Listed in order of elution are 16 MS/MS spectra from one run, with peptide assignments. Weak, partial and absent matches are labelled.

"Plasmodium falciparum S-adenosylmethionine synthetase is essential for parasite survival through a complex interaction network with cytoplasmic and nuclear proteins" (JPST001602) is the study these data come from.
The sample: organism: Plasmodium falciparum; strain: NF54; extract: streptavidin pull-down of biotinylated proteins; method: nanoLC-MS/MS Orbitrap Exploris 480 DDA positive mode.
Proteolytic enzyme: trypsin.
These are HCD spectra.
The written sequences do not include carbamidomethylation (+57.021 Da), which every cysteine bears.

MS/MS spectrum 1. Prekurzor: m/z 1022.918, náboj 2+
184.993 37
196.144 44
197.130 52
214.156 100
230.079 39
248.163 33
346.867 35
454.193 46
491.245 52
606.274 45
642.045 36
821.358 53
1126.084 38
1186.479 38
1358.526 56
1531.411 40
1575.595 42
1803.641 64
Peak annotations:
- 248.163: y2
- 491.245: y4
- 606.274: y5
- 821.358: y7
- 1186.479: y10
- 1358.526: y12
- 454.193: b4-NH3
- 214.156: a2
Candidate: QINDSEGDDSYTNDENTK (90%)
Monoisotopic mass: 2043.8141 Da
Cleavages seen: 6 of 17
Residues whose order the peaks leave open: Q1-E6, G7-D8, D9-Y11, T12-N13, E15-N16, T17-K18

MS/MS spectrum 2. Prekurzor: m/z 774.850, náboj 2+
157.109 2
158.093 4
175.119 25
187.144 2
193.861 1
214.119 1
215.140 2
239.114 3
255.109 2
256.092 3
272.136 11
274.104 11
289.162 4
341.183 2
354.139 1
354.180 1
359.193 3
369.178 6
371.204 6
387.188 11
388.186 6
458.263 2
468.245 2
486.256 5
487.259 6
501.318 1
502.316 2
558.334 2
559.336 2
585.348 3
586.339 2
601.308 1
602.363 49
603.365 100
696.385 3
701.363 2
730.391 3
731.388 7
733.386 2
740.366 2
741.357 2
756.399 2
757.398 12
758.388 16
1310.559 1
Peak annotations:
- 1310.559: y10
- 239.114: b2
- 354.139: b3
Candidate: THDIYETYDTYK (60%)

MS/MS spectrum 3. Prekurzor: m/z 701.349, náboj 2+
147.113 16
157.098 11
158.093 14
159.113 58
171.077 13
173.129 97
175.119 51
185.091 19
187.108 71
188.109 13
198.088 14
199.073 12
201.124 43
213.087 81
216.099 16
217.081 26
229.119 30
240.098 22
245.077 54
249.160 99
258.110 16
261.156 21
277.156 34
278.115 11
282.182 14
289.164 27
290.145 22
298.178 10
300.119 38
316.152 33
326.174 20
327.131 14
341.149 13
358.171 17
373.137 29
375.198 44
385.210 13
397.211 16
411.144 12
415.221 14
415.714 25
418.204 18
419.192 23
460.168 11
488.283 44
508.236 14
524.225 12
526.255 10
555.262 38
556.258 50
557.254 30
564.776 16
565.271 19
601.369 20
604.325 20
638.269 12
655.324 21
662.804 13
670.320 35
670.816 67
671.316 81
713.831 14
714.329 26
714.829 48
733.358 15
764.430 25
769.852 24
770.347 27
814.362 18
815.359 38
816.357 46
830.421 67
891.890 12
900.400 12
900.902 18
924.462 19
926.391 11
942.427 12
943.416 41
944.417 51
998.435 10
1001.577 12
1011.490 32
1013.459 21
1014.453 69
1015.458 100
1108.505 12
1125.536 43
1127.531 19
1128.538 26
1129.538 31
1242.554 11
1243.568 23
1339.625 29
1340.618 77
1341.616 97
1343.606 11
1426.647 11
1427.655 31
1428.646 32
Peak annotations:
- 147.113: y1
- 261.156: y2
- 375.198: y3
- 488.283: y4
- 601.369: y5
- 764.430: y6
- 924.462: y7
- 1011.490: y8
- 1125.536: y9
- 277.156: b2
- 638.269: b5
- 358.171: y3-NH3
- 1108.505: y9-NH3
- 249.160: a2
Candidate: IYNSCYIINNK (90%)
Monoisotopic mass: 1400.6758 Da
Cleavages seen: 9 of 10
Residues whose order the peaks leave open: I1-Y2

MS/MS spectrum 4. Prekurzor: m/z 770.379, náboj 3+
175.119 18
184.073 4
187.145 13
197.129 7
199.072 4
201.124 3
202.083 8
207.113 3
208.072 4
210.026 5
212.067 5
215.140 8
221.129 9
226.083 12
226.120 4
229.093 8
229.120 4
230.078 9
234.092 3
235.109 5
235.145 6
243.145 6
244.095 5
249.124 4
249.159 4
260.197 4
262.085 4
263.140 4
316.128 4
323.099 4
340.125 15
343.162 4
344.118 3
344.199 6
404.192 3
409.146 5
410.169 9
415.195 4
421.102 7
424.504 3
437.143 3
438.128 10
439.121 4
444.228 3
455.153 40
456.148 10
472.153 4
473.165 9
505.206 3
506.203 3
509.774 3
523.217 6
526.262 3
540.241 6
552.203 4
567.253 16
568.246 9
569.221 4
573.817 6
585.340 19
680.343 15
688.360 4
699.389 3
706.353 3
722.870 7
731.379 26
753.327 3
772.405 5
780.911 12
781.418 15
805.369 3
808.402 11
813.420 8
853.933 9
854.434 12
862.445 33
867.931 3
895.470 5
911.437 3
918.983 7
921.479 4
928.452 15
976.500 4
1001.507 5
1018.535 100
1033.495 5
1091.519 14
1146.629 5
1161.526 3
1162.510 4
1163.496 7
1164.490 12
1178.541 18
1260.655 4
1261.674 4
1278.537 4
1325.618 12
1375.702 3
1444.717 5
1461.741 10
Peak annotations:
- 175.119: y1
- 404.192: y3
- 567.253: y4
- 680.343: y5
- 808.402: y6
- 921.479: y7
- 1018.535: y8
- 509.774: y8^2
- 1146.629: y9
- 573.817: y9^2
- 1260.655: y10
- 1461.741: y12
- 731.379: y12^2
- 780.911: y13^2
- 862.445: y14^2
- 918.983: y15^2
- 976.500: y16^2
- 244.095: b2
- 473.165: b4
- 1163.496: b10
- 1001.507: y8-NH3
- 1444.717: y12-NH3
- 722.870: y12-NH3^2
- 772.405: y13-NH3^2
- 853.933: y14-NH3^2
- 226.083: b2-H2O
- 340.125: b3-H2O
- 455.153: b4-H2O
- 568.246: b5-H2O
- 569.221: b5-NH3
- 184.073: internal SN-H2O
- 201.124: internal DI-CO
- 202.083: internal SN
- 229.093: internal NN
- 229.120: internal DI
- 230.078: internal ND
- 235.145: internal YV-CO
- 243.145: internal NK
- 263.140: internal YV
- 316.128: internal SNN
- 343.162: internal NDI
- 344.118: internal NND
- 415.195: internal VSNN
- 781.418: y13^2 13C
- 854.434: y14-NH3^2 13C
Candidate: ENNDIYVSNNKPIQIYNDR (99%)
Monoisotopic mass: 2308.1084 Da
Cleavages seen: 15 of 18
Residues whose order the peaks leave open: E1-N2, S8-N9, N17-D18

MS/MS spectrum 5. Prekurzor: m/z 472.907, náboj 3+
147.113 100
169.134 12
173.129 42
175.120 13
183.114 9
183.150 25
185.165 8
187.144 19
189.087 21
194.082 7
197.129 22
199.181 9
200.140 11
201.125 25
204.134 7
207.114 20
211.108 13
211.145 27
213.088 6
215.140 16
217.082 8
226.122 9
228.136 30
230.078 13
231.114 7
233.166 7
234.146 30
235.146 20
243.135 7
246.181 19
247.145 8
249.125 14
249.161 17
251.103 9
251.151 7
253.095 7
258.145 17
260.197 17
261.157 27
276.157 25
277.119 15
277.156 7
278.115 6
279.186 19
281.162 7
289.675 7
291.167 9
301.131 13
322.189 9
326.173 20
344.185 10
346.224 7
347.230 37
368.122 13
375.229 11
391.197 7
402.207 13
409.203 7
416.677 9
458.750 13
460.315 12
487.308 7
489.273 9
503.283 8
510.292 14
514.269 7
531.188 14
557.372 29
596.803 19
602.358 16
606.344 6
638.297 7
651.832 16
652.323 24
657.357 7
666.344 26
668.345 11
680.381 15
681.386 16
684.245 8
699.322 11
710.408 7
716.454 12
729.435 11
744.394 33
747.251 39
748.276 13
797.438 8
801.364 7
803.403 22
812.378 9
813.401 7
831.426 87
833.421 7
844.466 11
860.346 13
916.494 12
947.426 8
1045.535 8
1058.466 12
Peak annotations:
- 147.113: y1
- 234.146: y2
- 347.230: y3
- 460.315: y4
- 557.372: y5
- 279.186: y5^2
- 217.082: b2
- 747.251: b6
- 860.346: b7
- 189.087: a2
Candidate: SEYHDDIPIISK (99%)
Monoisotopic mass: 1415.6933 Da
Cleavages seen: 7 of 11
Residues whose order the peaks leave open: S1-E2, Y3-D6

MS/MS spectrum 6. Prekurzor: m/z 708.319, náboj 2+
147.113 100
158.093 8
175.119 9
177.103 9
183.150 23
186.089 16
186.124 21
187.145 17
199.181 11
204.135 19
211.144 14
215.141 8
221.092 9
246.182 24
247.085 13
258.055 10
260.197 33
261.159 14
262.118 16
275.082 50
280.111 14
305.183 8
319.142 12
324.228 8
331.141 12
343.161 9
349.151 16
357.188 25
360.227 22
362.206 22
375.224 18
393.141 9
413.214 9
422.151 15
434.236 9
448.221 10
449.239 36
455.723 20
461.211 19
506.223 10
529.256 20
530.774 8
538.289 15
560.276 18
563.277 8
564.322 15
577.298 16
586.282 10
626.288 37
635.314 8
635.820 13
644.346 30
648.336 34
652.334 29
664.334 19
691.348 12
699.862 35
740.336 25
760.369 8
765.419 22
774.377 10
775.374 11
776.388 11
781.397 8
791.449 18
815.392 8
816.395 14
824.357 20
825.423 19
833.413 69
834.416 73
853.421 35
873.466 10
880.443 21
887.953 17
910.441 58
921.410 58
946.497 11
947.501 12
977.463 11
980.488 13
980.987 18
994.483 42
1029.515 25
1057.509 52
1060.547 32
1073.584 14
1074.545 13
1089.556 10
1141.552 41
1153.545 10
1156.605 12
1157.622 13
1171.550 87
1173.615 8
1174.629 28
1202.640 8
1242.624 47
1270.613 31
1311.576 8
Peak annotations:
- 147.113: y1
- 260.197: y2
- 375.224: y3
- 538.289: y4
- 652.334: y5
- 765.419: y6
- 880.443: y7
- 994.483: y8
- 1141.552: y9
- 275.082: b2
- 422.151: b3
- 977.463: y8-NH3
- 258.055: b2-NH3
- 247.085: a2
- 343.161: internal NDL
- 393.141: internal NYD
- 506.223: internal DLNY
Candidate: NCFNDLNYDIK (99%)
Monoisotopic mass: 1414.6187 Da
Cleavages seen: 9 of 10
Residues whose order the peaks leave open: N1-C2
Likely interfering peptide: YGQTIRPICLPCTEGTTR/3 at m/z 708.35, with y1 175.119, b2 221.092, b3 349.151, y4 434.236, y5 563.277, y7 824.357, y8 921.410, b9 1089.556, b10 1202.640

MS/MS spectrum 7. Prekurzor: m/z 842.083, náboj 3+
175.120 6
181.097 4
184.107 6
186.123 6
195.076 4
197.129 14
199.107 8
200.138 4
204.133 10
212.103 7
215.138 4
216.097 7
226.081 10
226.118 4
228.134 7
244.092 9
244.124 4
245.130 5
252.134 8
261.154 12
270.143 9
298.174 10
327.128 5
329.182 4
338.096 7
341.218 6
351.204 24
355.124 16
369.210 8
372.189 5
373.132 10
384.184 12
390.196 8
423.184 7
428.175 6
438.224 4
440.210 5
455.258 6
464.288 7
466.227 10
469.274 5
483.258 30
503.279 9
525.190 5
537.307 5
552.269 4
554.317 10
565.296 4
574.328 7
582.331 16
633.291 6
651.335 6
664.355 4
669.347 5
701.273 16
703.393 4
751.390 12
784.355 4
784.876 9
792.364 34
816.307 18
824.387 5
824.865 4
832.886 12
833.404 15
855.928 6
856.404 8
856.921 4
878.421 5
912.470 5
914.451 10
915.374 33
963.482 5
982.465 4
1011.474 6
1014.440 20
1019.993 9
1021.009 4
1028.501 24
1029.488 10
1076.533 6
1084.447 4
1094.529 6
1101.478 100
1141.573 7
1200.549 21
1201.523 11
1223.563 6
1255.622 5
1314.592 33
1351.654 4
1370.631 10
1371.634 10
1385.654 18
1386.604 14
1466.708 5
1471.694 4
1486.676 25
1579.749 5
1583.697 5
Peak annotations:
- 261.154: y2
- 390.196: y3
- 503.279: y4
- 703.393: y6
- 1094.529: y9
- 1223.563: y10
- 1351.654: y11
- 1466.708: y12
- 855.928: y14^2
- 912.470: y15^2
- 1019.993: y17^2
- 1076.533: y18^2
- 244.092: b2
- 373.132: b3
- 1011.474: b17^2
- 244.124: y2-NH3
- 372.189: y3-H2O
- 914.451: y8-NH3
- 226.081: b2-H2O
- 355.124: b3-H2O
- 216.097: a2
Candidate: ENEINTIMLDKEYNNSIIENK (90%)
Monoisotopic mass: 2523.2163 Da
Cleavages seen: 13 of 20
Residues whose order the peaks leave open: E1-N2, N5-T6, M8-L9, Y13-N15, S16-I17, N20-K21
Likely interfering peptide: NPTDNINYSAEIFGK/2 at m/z 841.91, with y2 204.133, b2 212.103, b4 428.175, y7 751.390, y9 1028.501, y11 1255.622, y13 1471.694

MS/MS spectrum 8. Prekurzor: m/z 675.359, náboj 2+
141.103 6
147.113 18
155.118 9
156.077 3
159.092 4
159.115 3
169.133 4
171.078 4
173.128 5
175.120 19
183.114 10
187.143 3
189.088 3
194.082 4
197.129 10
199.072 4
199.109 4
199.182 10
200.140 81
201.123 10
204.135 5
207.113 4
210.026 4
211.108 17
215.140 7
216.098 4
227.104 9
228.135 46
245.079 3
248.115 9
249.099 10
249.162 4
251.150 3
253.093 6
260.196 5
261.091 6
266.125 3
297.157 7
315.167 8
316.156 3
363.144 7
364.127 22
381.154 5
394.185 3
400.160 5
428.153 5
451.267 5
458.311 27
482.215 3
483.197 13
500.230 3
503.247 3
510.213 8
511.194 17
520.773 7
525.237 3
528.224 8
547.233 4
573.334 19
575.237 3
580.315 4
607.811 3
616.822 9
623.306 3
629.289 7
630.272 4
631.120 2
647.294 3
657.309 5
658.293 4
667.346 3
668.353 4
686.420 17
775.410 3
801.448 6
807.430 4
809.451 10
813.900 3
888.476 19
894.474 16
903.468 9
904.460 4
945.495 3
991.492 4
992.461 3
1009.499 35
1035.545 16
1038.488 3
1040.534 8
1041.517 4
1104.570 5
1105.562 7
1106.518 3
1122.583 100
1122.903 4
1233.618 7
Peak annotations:
- 175.120: y1
- 451.267: y3
- 580.315: y4
- 807.430: y6
- 894.474: y7
- 1009.499: y8
- 1122.583: y9
- 228.135: b2
- 991.492: y8-H2O
- 992.461: y8-NH3
- 1104.570: y9-H2O
- 1105.562: y9-NH3
- 211.108: b2-NH3
- 200.140: a2
- 297.157: internal SNI-H2O
- 315.167: internal SNI
Candidate: NIIDSNIEYLR (99%)
Monoisotopic mass: 1348.6987 Da
Cleavages seen: 7 of 10
Residues whose order the peaks leave open: N1-I2, N6-I7, Y9-L10

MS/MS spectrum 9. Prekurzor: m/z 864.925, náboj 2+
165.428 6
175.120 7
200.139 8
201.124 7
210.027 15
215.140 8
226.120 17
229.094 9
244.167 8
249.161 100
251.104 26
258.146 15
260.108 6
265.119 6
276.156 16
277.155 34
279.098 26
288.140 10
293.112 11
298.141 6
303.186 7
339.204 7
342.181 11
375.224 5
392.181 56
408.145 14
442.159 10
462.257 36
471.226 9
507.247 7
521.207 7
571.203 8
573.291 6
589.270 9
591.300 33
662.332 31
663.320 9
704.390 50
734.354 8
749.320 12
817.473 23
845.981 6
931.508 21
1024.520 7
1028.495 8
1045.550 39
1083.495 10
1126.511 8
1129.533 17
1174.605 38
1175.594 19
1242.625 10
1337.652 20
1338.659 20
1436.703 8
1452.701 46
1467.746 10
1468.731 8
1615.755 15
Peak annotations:
- 276.156: y2
- 375.224: y3
- 462.257: y4
- 591.300: y5
- 704.390: y6
- 817.473: y7
- 931.508: y8
- 1045.550: y9
- 1174.605: y10
- 1337.652: y11
- 1452.701: y12
- 1615.755: y13
- 277.155: b2
- 392.181: b3
- 258.146: y2-H2O
- 573.291: y5-H2O
- 249.161: a2
- 229.094: internal NN
- 251.104: internal YD-CO
- 265.119: internal YE-CO
- 279.098: internal YD
- 293.112: internal YE
- 342.181: internal NNI
- 442.159: internal YDY
- 571.203: internal YDYE
- 1338.659: y11 13C
Candidate: IYDYENNIIESVEK (99%)
Monoisotopic mass: 1727.8254 Da
Cleavages seen: 12 of 13
Residues whose order the peaks leave open: E13-K14

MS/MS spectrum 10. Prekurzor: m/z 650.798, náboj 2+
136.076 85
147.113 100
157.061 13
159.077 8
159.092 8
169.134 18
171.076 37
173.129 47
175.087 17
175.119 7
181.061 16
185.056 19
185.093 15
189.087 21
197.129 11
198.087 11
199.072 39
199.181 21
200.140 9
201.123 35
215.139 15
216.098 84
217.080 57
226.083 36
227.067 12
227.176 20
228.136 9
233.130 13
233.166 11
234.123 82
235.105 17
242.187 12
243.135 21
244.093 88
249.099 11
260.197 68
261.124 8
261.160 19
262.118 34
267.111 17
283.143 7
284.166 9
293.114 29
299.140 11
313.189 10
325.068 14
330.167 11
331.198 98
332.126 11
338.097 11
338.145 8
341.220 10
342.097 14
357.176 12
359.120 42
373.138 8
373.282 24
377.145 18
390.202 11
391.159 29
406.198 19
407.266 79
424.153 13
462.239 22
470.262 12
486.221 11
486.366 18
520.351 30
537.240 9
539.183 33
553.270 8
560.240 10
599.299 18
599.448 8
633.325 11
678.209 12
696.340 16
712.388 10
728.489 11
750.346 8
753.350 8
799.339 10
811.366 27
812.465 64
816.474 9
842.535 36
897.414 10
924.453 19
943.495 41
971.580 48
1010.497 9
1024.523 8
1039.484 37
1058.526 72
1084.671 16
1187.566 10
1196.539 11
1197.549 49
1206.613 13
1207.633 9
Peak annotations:
- 147.113: y1
- 331.198: y3
- 462.239: y4
- 696.340: y6
- 811.366: y7
- 924.453: y8
- 1039.484: y9
- 262.118: b2
- 377.145: b3
- 313.189: y3-H2O
- 234.123: a2
Candidate: NFDLDSFMPSK (99%)
Monoisotopic mass: 1299.5805 Da
Cleavages seen: 7 of 10
Residues whose order the peaks leave open: N1-F2, S6-F7, P9-S10
Likely interfering peptide: TVSPVPYPVLFSDTYHK/3 at m/z 650.67, with b2 201.123, y6 750.346, y7 897.414, y8 1010.497, y10 1206.613

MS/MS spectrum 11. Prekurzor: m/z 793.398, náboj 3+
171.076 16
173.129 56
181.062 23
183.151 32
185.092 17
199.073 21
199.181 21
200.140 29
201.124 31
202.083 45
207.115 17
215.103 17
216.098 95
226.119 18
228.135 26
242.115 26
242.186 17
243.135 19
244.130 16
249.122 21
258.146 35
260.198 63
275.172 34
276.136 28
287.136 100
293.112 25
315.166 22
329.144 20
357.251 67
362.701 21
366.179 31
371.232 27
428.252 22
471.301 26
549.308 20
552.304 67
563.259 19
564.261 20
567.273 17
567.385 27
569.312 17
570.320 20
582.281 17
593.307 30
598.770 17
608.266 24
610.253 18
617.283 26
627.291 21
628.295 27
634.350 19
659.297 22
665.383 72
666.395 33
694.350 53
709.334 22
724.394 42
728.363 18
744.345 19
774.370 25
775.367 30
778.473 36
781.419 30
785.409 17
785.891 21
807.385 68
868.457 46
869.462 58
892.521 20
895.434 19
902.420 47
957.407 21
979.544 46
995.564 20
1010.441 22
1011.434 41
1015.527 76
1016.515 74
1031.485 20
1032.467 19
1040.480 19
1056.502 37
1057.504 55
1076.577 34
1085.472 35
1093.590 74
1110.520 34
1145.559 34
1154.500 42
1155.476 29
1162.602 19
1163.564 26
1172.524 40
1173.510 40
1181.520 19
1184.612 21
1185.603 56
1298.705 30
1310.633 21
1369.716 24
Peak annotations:
- 260.198: y2
- 552.304: y4
- 665.383: y5
- 778.473: y6
- 892.521: y7
- 979.544: y8
- 1093.590: y9
- 215.103: b2
- 329.144: b3
- 563.259: b5
- 807.385: b7
- 1085.472: b9
- 242.186: y2-H2O
- 371.232: y3-H2O
- 1016.515: y17-H2O^2
- 1154.500: b10-H2O
- 1155.476: b10-NH3
- 315.166: internal SLN
- 428.252: internal SNIL
Candidate: VDNPHMIYDSLNSNILYEIK (99%)
Monoisotopic mass: 2377.1624 Da
Cleavages seen: 12 of 19
Residues whose order the peaks leave open: V1-D2, P4-H5, M6-I7, Y8-D9, S10-L11, Y17-E18, I19-K20

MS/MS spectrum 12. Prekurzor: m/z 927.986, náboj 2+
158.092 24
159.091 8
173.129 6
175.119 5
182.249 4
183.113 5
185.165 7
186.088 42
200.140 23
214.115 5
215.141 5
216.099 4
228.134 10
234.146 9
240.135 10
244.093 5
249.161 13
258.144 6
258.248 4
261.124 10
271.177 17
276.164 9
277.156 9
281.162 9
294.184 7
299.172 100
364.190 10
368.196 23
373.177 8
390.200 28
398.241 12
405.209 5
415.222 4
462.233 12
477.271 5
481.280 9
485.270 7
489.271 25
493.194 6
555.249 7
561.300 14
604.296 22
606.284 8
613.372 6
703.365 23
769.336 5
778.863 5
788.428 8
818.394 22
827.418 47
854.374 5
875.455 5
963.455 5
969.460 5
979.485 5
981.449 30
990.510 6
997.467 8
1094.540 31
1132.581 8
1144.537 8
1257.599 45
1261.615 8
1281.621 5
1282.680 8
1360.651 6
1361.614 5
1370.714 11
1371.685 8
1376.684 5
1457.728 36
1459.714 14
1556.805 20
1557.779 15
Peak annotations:
- 390.200: y3
- 489.271: y4
- 604.296: y5
- 703.365: y6
- 818.394: y7
- 981.449: y8
- 1094.540: y9
- 1257.599: y10
- 1457.728: y12
- 1556.805: y13
- 186.088: b2
- 299.172: b3
- 398.241: b4
- 485.270: b5
- 258.144: y2-H2O
- 373.177: y3-NH3
- 963.455: y8-H2O
- 281.162: b3-H2O
- 158.092: a2
- 271.177: a3
- 216.099: internal NE-CO
- 244.093: internal NE
- 249.161: internal LY-CO
- 277.156: internal LY
- 364.190: internal SLY
- 477.271: internal SLYI
- 493.194: internal YDVD
- 555.249: internal YIYD
Candidate: NALVSLYIYDVDVNEK (99%)
Monoisotopic mass: 1853.9411 Da
Cleavages seen: 12 of 15
Residues whose order the peaks leave open: N1-A2, N14-K16

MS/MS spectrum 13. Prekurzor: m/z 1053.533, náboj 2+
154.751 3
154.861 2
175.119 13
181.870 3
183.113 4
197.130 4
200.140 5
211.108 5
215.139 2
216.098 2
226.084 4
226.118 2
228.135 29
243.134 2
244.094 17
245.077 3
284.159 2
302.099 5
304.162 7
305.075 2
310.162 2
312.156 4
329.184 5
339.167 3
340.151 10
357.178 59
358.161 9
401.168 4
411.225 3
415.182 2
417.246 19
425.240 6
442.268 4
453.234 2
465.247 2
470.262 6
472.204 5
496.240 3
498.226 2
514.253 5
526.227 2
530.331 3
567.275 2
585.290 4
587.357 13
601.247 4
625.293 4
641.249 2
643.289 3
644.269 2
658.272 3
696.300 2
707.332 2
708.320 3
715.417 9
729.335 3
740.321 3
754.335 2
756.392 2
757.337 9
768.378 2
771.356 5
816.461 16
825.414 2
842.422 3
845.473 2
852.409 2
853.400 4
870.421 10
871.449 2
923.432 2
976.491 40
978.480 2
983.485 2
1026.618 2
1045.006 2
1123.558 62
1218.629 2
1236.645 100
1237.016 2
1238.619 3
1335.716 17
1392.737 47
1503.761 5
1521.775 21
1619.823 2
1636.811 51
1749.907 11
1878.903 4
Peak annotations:
- 175.119: y1
- 304.162: y2
- 417.246: y3
- 530.331: y4
- 587.357: y5
- 715.417: y6
- 816.461: y7
- 976.491: y8
- 1123.558: y9
- 1236.645: y10
- 1335.716: y11
- 1392.737: y12
- 1521.775: y13
- 1636.811: y14
- 1749.907: y15
- 228.135: b2
- 357.178: b3
- 470.262: b4
- 585.290: b5
- 771.356: b7
- 870.421: b8
- 1218.629: y10-H2O
- 1503.761: y13-H2O
- 211.108: b2-NH3
- 339.167: b3-H2O
- 340.151: b3-NH3
- 453.234: b4-NH3
- 567.275: b5-H2O
- 754.335: b7-NH3
- 852.409: b8-H2O
- 853.400: b8-NH3
- 200.140: a2
- 329.184: a3
- 442.268: a4
- 215.139: internal EI-CO
- 216.098: internal NE-CO
- 226.084: internal NE-H2O
- 243.134: internal EI
- 244.094: internal NE
- 245.077: internal DE
- 302.099: internal DEG
- 358.161: internal EID
- 401.168: internal DEGV
- 415.182: internal IDEG
- 472.204: internal NEID
Candidate: INEIDEGVLFCTQGILER (99%)
Monoisotopic mass: 2105.0463 Da
Cleavages seen: 16 of 17
Residues whose order the peaks leave open: I1-N2

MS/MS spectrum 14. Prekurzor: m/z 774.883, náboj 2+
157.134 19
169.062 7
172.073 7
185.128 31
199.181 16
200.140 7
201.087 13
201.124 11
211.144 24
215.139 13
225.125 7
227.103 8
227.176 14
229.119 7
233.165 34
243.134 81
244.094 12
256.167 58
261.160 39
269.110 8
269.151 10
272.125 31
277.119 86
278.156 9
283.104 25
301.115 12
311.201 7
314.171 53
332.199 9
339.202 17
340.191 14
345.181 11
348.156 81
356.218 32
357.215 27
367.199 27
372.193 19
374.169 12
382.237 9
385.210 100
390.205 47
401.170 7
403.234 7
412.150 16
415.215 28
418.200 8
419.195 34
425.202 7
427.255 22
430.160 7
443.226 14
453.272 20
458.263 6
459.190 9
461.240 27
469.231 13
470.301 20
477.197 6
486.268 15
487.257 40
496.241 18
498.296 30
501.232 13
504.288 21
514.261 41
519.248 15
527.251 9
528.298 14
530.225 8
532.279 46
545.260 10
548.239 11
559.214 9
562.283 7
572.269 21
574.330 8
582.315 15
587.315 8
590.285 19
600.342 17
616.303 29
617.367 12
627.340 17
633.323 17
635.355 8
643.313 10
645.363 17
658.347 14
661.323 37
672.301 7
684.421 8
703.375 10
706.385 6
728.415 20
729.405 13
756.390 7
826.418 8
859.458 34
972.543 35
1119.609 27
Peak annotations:
- 278.156: y2
- 415.215: y3
- 528.298: y4
- 728.415: y6
- 859.458: y7
- 972.543: y8
- 1119.609: y9
- 301.115: b3
- 430.160: b4
- 169.062: b2-H2O
- 283.104: b3-H2O
- 412.150: b4-H2O
- 559.214: b5-H2O
- 672.301: b6-H2O
Candidate: EGNEFLMSILHMK (90%)
Monoisotopic mass: 1547.7476 Da
Cleavages seen: 8 of 12
Residues whose order the peaks leave open: E1-N3, S8-I9, M12-K13

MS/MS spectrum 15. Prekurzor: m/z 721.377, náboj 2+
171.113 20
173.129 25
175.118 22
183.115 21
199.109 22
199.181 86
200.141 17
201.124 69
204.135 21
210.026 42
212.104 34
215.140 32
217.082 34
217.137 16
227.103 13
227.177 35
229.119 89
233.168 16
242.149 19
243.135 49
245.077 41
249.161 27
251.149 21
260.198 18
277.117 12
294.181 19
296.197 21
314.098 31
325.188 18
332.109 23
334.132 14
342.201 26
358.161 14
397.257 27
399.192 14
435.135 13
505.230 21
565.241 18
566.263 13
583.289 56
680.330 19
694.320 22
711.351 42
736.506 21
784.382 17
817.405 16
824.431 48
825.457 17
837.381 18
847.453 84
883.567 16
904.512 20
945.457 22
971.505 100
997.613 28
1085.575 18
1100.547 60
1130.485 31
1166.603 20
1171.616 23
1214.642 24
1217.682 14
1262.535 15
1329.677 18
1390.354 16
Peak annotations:
- 260.198: y2
- 583.289: y4
- 711.351: y5
- 824.431: y6
- 971.505: y7
- 1100.547: y8
- 229.119: b2
- 342.201: b3
- 566.263: y4-NH3
- 694.320: y5-NH3
- 201.124: a2
- 358.161: internal DIE
- 505.230: internal DIEF
- 565.241: internal LQCY
Candidate: LDIEFLQCYIK (99%)
Monoisotopic mass: 1440.7323 Da
Cleavages seen: 7 of 10
Residues whose order the peaks leave open: L1-D2, C8-Y9, I10-K11

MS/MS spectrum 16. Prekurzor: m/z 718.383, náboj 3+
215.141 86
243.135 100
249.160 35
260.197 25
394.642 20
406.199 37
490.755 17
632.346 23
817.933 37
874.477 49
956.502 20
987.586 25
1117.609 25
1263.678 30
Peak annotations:
- 260.197: y2
- 874.477: y7
- 987.586: y8
- 1263.678: y10
- 632.346: y10^2
- 817.933: y13^2
- 243.135: b2
- 406.199: b3
- 215.141: a2
Candidate: LEYIEELFELIKEEDIK (90%)
Monoisotopic mass: 2152.1191 Da
Cleavages seen: 7 of 16
Residues whose order the peaks leave open: L1-E2, E5-L7, F8-E9, I11-D15, I16-K17